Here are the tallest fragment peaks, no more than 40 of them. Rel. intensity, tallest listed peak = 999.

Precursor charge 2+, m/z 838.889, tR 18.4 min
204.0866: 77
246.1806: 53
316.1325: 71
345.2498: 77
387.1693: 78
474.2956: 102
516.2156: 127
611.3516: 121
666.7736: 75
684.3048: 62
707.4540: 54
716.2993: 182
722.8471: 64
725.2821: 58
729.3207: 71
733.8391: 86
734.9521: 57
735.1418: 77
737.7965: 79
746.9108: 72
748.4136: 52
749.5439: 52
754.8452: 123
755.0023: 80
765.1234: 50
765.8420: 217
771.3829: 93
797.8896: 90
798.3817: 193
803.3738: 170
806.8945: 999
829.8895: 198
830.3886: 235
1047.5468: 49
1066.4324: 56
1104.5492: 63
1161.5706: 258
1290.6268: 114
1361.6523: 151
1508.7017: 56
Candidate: APM[+15.9949]AEGGGQNHHEVVK, 99%
Mods: oxidation on M3 | Intensity explained: 75% | Bond coverage: 13 of 15 | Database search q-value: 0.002 | Precursor neutral mass: 1675.763 Da | Termini: one end was not made by the enzyme | Residues whose order the peaks leave open: G8-N10
Peak assignments: {"prec-CH4SO++": 806.8945, "y11": 1161.5706, "prec-NH3++": 830.3886, "b15++": 765.8420, "prec-H2O++": 829.8895, "b14++": 716.2993, "y15++": 803.3738, "y13": 1361.6523, "b5": 516.2156, "y14++": 754.8452, "y5": 611.3516, "y12": 1290.6268, "y4": 474.2956, "b4": 387.1693, "y3": 345.2498, "b13++": 666.7736, "b3": 316.1325, "y14-CH4SO++": 722.8471, "y10": 1104.5492, "b11": 1066.4324, "y14": 1508.7017, "y2": 246.1806, "y6": 748.4136, "y9": 1047.5468}

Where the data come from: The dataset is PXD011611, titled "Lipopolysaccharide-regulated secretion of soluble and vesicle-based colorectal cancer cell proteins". In terms of species, the sample is from Homo sapiens. Sample conditions: health: colorectal cancer. The sample was digested using trypsin. Run on Q Exactive, fragmented with HCD.